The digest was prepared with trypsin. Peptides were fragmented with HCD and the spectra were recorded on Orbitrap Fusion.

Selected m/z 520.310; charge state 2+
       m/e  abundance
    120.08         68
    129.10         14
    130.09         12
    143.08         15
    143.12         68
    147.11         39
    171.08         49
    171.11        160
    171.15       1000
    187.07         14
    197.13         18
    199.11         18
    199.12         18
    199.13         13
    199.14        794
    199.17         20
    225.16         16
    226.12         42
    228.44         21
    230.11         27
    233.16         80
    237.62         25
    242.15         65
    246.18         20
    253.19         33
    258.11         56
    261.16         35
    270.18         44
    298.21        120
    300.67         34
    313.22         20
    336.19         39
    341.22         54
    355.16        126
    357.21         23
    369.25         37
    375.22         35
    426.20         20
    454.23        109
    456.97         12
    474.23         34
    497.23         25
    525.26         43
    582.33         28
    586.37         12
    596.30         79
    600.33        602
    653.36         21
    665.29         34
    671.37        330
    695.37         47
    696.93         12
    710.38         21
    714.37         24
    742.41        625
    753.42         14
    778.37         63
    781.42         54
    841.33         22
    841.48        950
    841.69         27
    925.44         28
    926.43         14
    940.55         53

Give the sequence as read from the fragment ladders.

Precursor: m/z 520.310; charge: 2+; neutral mass: 1038.605 Da.

y series (read from the C-terminus; start 19.018, water plus a proton):
y1 147.11: +128.09 = K
y2 246.18: +99.07 = V
y3 375.22: +129.04 = E
y5 600.33: +225.11 = a gap that could be P + Q
y6 671.37: +71.04 = A
y7 742.41: +71.04 = A
y8 841.48: +99.07 = V
y9 940.55: +99.07 = V
Beyond the last y ion, up to the whole peptide (MH+): 99.06 = V

b fragments, read from the N-terminus, starting with one proton (1.007):
b2 199.14: +198.13 = tentatively V + V
b3 298.21: +99.07 = V
b4 369.25: +71.04 = A

Reading, N- to C-terminus: VVVAA{225.11}EVK (unresolved stretches are given as masses).

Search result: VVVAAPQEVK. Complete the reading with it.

The gap of 225.11 is PQ, calculated 225.111.
Peptide mass: 1038.607 Da (calculated).

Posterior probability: 99%
Annotation: y_1+ +K (147.11) | y_2+ +V (246.18) | y_3+ +E (375.22) | y_5+ +PQ (600.33) | y_5++ (300.67) | y_6+ +A (671.37) | y_6++ (336.19) | y_7+ +A (742.41) | y_8+ +V (841.48) | y_9+ +V (940.55) | b_2+ +VV (199.14) | b_3+ +V (298.21) | b_4+ +A (369.25) | y_1-H2O+ (129.10) | y_1-NH3+ (130.09) | y_3-H2O+ (357.21) | y_5-H2O+ (582.33) | y_6-H2O+ (653.36) | a_2+ (171.15) | internal AA (143.08) | internal VA-CO (143.12) | internal VA (171.11) | internal PQ (226.12) | internal QE-CO (230.11) | internal VAA (242.15) | internal QE (258.11) | internal VVA (270.18) | internal VVAA (341.22) | internal PQE (355.16) | internal APQE (426.20) | internal PQEV (454.23)